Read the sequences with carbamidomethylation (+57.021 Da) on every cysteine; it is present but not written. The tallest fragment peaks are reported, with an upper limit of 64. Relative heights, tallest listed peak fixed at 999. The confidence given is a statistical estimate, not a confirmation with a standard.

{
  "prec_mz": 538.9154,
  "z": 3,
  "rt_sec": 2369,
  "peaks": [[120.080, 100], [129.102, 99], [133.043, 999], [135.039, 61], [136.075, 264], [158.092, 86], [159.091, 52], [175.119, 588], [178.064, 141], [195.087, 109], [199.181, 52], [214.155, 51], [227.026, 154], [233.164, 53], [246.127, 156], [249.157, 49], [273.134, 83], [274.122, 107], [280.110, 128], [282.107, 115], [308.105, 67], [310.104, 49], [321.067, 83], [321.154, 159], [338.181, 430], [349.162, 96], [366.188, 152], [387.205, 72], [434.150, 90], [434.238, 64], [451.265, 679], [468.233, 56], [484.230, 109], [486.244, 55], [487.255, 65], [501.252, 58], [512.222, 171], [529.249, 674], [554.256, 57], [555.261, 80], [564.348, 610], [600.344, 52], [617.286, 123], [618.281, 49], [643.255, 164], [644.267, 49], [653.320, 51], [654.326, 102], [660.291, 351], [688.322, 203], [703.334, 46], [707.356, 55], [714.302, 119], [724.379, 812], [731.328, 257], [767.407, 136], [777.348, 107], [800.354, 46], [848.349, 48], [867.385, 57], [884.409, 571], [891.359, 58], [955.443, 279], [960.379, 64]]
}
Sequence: HGK(carb)YMACCLLYR 0.90
Elemental formula: C69H107N21O18S3
Precursor error: -1.3 ppm
Observed mass: 1613.724 Da
Fragment ions: 133.04 imm(C(cam)), 136.08 imm(Y), 158.09 y_1-NH3, 175.12 y_1, 195.09 b_2, 246.13 CL-CO internal, 274.12 CL internal, 321.07 CC internal, 321.15 y_2-NH3, 338.18 y_2, 349.16 b_3-NH3, 366.19 b_3, 387.21 CLL internal, 434.15 CCL internal, 434.24 y_3-NH3, 451.27 y_3, 501.25 a_4, 512.22 b_4-NH3, 529.25 b_4, 564.35 y_4, 660.29 b_5, 703.33 a_6, 707.36 y_5-NH3, 714.30 b_6-NH3, 724.38 y_5, 731.33 b_6, 867.39 y_6-NH3, 884.41 y_6, 891.36 b_7, 955.44 y_7

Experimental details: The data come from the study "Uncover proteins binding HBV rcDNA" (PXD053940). Sample organism: Homo sapiens. Experimental condition: strain: HepG2-NTCP-K7; material: cell extract; time: 5 min; extract: streptavidin bead pull-down, urea elution. Cleaved with trypsin. The fragmentation method was HCD, and the measurements were made on Orbitrap Exploris 480.